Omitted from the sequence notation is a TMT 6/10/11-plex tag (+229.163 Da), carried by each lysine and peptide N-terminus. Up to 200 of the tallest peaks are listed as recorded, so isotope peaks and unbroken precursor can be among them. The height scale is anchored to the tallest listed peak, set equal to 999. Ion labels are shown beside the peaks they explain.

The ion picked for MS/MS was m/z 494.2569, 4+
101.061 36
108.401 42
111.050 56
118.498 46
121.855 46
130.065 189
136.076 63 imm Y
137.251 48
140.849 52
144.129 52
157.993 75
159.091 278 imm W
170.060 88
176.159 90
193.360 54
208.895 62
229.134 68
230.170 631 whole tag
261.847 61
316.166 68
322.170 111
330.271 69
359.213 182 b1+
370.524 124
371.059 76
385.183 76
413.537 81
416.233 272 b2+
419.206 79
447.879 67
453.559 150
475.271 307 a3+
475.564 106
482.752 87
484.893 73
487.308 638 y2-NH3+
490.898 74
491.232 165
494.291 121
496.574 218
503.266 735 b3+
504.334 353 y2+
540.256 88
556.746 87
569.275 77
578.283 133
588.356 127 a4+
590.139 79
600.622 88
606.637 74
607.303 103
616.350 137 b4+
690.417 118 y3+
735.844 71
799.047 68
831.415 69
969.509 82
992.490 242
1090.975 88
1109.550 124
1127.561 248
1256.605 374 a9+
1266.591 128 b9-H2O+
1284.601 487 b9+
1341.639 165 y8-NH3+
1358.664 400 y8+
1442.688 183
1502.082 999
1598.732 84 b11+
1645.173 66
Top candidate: EGSLPLQYEWQK plus a calcium ion in place of two protons (+37.947 Da), site not determined
Posterior probability: 90%

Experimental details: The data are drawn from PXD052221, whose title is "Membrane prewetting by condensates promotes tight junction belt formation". Taxon: Canis lupus familiaris. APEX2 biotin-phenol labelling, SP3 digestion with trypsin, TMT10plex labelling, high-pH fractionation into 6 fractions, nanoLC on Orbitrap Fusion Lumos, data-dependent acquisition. Conditions of this sample: strain: MDCK-II. Digestion of the proteins employed trypsin. The data come from Orbitrap Fusion Lumos.